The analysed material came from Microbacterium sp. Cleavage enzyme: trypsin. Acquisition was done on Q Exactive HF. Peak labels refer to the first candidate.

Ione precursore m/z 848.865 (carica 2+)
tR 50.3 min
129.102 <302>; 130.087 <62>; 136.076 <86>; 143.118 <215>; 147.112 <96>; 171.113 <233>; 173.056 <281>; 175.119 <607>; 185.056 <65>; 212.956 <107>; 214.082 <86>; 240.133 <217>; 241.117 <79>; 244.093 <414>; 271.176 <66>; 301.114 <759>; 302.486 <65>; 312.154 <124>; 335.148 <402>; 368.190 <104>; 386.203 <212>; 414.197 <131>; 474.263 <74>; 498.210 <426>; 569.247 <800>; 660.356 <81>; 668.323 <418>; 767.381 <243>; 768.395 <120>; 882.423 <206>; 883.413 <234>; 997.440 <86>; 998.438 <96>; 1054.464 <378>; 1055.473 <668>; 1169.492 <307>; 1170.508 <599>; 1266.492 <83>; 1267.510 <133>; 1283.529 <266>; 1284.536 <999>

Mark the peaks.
{"175.12": "y1+", "335.15": "y2+", "498.21": "y3+", "569.25": "y4+", "668.32": "y5+", "767.38": "y6+", "882.42": "y7+", "997.44": "y8+", "1054.46": "y9+", "1169.49": "y10+", "1283.53": "y11+", "173.06": "b2+", "244.09": "b3+", "301.11": "b4+", "414.20": "b5+", "1266.49": "y11-NH3+", "386.20": "a5+", "143.12": "int GL-CO", "171.11": "int GL", "136.08": "immonium Y", "998.44": "y8+ iso1"}

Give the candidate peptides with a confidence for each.
DGAGLNDGDDVVAYC[Carbamidomethyl]R
Posterior probability: 0.99

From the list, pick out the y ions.
y1, y2, y3, y4, y5, y6, y7, y8, y9, y10 and y11.